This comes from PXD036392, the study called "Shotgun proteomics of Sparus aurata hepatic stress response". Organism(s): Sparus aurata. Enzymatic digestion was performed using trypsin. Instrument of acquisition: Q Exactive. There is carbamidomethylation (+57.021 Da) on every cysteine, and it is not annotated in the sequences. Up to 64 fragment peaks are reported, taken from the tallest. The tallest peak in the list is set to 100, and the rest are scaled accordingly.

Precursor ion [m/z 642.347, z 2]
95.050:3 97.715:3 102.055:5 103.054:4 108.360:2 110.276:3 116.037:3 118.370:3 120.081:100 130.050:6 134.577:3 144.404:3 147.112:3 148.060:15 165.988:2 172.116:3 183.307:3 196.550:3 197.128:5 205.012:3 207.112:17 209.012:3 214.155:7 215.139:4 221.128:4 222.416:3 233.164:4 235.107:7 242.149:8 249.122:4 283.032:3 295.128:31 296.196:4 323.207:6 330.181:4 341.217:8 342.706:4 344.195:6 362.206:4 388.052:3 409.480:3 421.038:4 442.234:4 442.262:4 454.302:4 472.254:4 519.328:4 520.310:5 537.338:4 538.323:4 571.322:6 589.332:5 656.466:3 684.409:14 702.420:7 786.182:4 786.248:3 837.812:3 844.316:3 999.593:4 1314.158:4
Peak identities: 102.055 = Imm-E, 120.081 = Imm-F, 130.050 = y1-H2O, 148.060 = y1, 197.128 = internal LT-H2O, 207.112 = internal SF-CO, 214.155 = a2, 215.139 = internal LT, 221.128 = internal TF-CO, 235.107 = internal SF, 242.149 = b2, 249.122 = internal TF, 295.128 = y2, 323.207 = b3-H2O, 341.217 = b3, 344.195 = internal LTF-H2O, 362.206 = internal LTF, 454.302 = b4, 537.338 = b5-H2O, 538.323 = b5-NH3, 684.409 = b6-H2O, 702.420 = b6
Leading candidate: QIVLTFLSSFE
Chance of being right: 99%
Modifications: none
Formula: C61H94N12O18
Calculated monoisotopic mass: 1282.6809 Da
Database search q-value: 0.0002
Precursor neutral mass: 1282.679 Da